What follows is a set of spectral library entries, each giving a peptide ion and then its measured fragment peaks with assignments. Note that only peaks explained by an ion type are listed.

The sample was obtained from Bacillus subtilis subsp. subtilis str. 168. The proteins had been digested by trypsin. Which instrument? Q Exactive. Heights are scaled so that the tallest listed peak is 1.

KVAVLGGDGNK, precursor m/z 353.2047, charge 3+
115.050(0.20) <internal-GG>; 129.102(1.00) <y1-H2O+>; 130.086(0.13) <y1-NH3+>; 145.061(0.05) <internal-GD-CO>; 147.113(0.30) <y1+>;
171.113(0.12) <internal-VA>; 173.056(0.08) <internal-GD>; 200.176(0.13) <a2+>; 210.160(0.04) <b2-H2O+>; 211.144(0.09) <b2-NH3+>;
228.170(0.05) <b2+>; 230.077(0.13) <internal-GGD>; 244.129(0.09) <y2-NH3+>; 261.155(0.07) <y2+>; 299.208(0.16) <b3+>;
301.150(0.07) <y3-NH3+>; 318.177(0.45) <y3+>; 370.281(0.48) <a4+>; 381.250(0.05) <b4-NH3+>; 398.276(0.88) <b4+>;
433.203(0.16) <y4+>; 490.223(0.15) <y5+>; 547.248(0.73) <y6+>
Est. probability: 0.99

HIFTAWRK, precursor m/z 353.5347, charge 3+
110.072(1.00) <imm(H)>; 112.088(0.05) <imm(R-NH3)>; 120.081(0.80) <imm(F)>; 129.103(0.28) <y1-H2O+>; 130.087(0.15) <y1-NH3+>;
147.113(0.18) <y1+>; 159.092(0.23) <imm(W)>; 223.156(0.65) <a2+>; 236.638(0.05) <y3-NH3++>; 241.133(0.12) <b4-H2O++>;
245.151(0.05) <y3++>; 251.151(0.61) <b2+>; 280.668(0.09) <y4++>; 286.188(0.08) <y2-NH3+>; 303.215(0.19) <y2+>;
347.532(0.05) <parent-H2O+++>; 380.209(0.57) <b3-H2O+>; 398.219(0.25) <b3+>; 472.268(0.05) <y3-NH3+>; 481.255(0.18) <b4-H2O+>;
489.295(0.63) <y3+>; 499.267(0.07) <b4+>; 560.332(0.45) <y4+>; 661.378(0.15) <y5+>; 1058.594(0.26) <parent+>
Est. probability: 0.99